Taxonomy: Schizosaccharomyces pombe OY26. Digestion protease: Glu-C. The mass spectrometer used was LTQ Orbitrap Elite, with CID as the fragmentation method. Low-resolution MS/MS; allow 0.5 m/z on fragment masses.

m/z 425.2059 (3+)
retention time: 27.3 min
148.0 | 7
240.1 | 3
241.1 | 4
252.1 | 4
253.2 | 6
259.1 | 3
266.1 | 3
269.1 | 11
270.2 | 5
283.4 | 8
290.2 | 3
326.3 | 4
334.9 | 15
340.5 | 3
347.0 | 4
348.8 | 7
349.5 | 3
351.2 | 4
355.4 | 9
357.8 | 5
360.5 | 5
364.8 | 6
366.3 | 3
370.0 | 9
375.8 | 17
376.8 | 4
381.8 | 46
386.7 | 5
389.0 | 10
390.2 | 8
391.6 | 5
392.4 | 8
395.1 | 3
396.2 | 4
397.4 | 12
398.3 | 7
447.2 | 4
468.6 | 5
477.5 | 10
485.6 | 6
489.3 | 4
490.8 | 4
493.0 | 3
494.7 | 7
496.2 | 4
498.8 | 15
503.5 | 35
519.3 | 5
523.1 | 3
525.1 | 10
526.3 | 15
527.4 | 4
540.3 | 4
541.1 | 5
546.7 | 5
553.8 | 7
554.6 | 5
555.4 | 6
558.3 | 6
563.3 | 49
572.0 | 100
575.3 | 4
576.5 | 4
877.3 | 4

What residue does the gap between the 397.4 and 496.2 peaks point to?
The separation is 98.8, consistent with valine (V) at residue mass 99.1.

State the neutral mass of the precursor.
Take the m/z, subtract 1.00728, multiply what remains by 3, and you get 1272.596 Da.

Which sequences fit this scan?
MHKVMQKNEE
Est. probability: 99%

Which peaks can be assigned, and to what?
mz,ion
148.0,y1
259.1,y2-H2O
269.1,b2
381.8,y9+++
397.4,b3
496.2,b4
503.5,y8++
519.3,y4
572.0,y9++
877.3,y7

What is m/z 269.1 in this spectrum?
What appears at m/z 269.1 is b2, namely the first 2 residues (MH), charge 1+.